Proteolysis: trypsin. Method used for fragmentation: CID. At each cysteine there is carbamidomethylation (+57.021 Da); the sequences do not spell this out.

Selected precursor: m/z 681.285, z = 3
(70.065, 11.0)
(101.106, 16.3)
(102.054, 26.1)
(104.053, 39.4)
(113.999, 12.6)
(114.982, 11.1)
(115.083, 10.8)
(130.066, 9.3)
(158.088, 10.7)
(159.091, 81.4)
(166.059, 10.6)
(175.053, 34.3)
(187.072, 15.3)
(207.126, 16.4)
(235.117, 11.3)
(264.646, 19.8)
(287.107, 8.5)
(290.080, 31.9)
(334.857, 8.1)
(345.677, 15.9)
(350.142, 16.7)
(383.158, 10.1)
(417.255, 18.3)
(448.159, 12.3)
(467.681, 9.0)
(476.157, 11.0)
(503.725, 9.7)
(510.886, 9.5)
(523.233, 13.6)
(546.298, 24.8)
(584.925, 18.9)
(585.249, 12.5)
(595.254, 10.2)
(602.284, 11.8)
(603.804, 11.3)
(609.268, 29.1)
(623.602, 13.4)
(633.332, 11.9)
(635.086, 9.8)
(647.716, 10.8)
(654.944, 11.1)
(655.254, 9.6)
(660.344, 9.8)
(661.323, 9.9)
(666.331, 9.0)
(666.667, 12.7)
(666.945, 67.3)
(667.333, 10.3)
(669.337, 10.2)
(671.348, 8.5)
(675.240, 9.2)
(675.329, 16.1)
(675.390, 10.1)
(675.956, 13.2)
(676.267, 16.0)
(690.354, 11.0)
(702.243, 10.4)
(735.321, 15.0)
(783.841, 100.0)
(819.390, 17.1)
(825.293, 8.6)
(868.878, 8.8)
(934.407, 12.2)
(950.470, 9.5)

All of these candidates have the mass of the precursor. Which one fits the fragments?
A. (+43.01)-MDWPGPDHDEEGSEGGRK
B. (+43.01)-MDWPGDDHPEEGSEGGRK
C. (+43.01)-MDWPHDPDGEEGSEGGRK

C, peptide (+43.01)-MDWPHDPDGEEGSEGGRK.

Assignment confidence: 90%
Identified fragments: imm(P) = 70.07 | imm(K) = 101.11 | imm(E) = 102.05 | imm(M) = 104.05 | imm(W) = 159.09 | b1 = 175.05 | internal GE = 187.07 | internal PH = 235.12 | y5-H2O 2+ = 264.65 | b2 = 290.08 | y7 2+ = 345.68 | internal PHD = 350.14 | y4 = 417.26 | a3 = 448.16 | b3 = 476.16 | y5 = 546.30 | y16 3+ = 584.93 | y12 2+ = 609.27 | y6 = 633.33 | y7 = 690.35 | y14 2+ = 735.32 | y15 2+ = 783.84 | y8 = 819.39 | b6 = 825.29 | y17 2+ = 934.41